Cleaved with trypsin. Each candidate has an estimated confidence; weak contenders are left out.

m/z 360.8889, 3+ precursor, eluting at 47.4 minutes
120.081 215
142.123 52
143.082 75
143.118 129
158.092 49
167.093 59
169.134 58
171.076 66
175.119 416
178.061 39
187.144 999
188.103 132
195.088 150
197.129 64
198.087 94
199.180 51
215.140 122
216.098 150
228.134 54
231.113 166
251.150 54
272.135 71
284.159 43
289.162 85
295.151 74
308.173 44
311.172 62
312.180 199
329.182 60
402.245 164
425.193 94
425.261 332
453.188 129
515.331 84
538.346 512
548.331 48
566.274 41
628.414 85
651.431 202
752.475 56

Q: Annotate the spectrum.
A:
158.092: y1-NH3
175.119: y1
187.144: a2
188.103: int NT-CO
197.129: b2-H2O
198.087: int NT-H2O
215.140: b2
216.098: int NT
228.134: int LN
251.150: int LH
295.151: y2-NH3
311.172: b3-H2O
312.180: y2
329.182: b3
425.261: y3
538.346: y4
651.431: y5
752.475: y6

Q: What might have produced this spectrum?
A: TLNTILLHR (firm)

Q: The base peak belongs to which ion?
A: mz=187.144; ion=a2; description=the first 2 residues (TL), charge 1+, minus CO